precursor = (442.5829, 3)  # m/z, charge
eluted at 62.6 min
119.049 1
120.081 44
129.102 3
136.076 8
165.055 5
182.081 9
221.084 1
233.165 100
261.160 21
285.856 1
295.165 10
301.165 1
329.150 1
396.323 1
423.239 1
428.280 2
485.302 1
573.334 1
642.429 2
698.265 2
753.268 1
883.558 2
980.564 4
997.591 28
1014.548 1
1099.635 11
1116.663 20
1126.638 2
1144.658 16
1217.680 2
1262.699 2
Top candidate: RSRKELLNFY
Chance of being right: 90%
Alternative assignments: n/a
Precursor mass error: +1.3 ppm | Bonds covered: 2 of 9 | From protein: Ribosomal RNA-processing protein 7 homolog A (RRP7A, Q9Y3A4) | Location: 233-242 | Neutral mass: 1324.727 Da
Fragment annotation: imm F (120.081); imm Y (136.076); y1 (182.081); y2 (329.150); b8-17 (980.564); b8 (997.591); a9 (1116.663); b9 (1144.658)

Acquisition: Organism(s): Homo sapiens. Conditions of this sample: material: primary tumor tissue (colon); clinical group: colorectal adenocarcinoma; extract: HLA class I peptides (W6/32 immunoprecipitation). Was there a digestion step? No, the peptides were measured without protease treatment. Instrument of acquisition: Orbitrap Ascend.